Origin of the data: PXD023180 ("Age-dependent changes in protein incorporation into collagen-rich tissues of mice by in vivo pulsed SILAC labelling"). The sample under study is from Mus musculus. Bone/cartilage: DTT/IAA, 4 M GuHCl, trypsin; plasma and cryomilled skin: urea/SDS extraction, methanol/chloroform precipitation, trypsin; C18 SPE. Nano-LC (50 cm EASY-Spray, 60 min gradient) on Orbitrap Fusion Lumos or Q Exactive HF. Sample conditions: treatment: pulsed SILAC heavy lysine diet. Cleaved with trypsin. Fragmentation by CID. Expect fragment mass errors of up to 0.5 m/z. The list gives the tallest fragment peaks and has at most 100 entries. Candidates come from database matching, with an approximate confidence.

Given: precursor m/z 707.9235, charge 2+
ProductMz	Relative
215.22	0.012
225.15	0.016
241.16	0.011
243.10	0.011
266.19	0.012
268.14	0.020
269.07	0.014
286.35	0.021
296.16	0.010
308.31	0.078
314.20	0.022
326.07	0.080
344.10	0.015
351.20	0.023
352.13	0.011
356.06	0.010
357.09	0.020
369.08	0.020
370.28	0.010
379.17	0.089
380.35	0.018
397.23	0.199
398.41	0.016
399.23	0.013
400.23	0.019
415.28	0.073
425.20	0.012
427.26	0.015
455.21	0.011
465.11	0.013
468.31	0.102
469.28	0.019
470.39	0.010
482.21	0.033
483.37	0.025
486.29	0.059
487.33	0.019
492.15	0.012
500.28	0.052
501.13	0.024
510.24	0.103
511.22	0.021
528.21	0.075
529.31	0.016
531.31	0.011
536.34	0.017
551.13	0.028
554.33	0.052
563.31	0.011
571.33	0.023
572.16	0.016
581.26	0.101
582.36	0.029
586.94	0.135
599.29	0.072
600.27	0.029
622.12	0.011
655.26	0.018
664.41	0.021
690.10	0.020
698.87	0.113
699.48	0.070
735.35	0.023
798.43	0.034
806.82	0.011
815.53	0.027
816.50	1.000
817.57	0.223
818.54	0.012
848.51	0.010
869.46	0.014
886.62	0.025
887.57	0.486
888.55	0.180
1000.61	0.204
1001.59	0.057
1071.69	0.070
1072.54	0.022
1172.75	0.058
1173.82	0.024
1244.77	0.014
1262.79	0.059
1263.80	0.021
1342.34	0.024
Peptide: EITALAPSTMK(+6.02)IK(+6.02) - high, 99%
PTMs: a heavy SILAC label on K11 and a heavy SILAC label on K13 | Chemical formula: C50[13C]12H111N15O19S | Monoisotopic mass: 1413.8304 Da | Error: +1.4 ppm | Intensity explained: 74% | Backbone bonds with an ion: 6 of 12 | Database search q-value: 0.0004 | Precursor neutral mass: 1413.832 Da | Order not shown by the fragments: E1-I2, P7-I12
Explained peaks: 326.07 b3-H2O; 351.20 y6-H2O(2+); 397.23 b4-H2O; 398.41 b4-H2O M+1; 415.28 b4; 500.28 a5; 510.24 b5-H2O; 511.22 b5-H2O M+1; 528.21 b5; 529.31 b5 M+1; 571.33 a6; 581.26 b6-H2O; 586.94 y11(2+); 599.29 b6; 600.27 b6 M+1; 698.87 parent-H2O(2+); 798.43 y7-H2O; 816.50 y7; 817.57 y7 M+1; 887.57 y8; 888.55 y8 M+1; 1000.61 y9; 1001.59 y9 M+1; 1071.69 y10; 1072.54 y10 M+1; 1172.75 y11; 1173.82 y11 M+1; 1262.79 b12; 1263.80 b12 M+1